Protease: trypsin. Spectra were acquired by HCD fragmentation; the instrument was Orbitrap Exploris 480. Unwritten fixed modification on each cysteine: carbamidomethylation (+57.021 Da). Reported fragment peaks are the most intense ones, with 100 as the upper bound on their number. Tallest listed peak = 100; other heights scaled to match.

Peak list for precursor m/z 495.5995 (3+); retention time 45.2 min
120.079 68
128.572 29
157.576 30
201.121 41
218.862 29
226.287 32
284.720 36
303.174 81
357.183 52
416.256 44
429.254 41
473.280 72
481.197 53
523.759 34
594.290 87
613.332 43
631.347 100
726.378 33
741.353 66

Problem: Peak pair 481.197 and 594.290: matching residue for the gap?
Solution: The gap is 113.093, which matches leucine or isoleucine (L/I), residue mass 113.084.

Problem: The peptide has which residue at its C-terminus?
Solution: It is arginine (R).

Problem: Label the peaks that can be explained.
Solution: 303.174 y3 +GAR, 416.256 y4 +L, 473.280 y5 +G, 631.347 y7 +GT, 481.197 b4, 594.290 b5 +I, 741.353 b6 +F, 613.332 y7-H2O, 201.121 a2, 120.079 imm F

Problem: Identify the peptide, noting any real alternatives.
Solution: DIHDIFLGTGLGAR
Certainty: firm

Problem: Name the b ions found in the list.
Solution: b4, b5 and b6.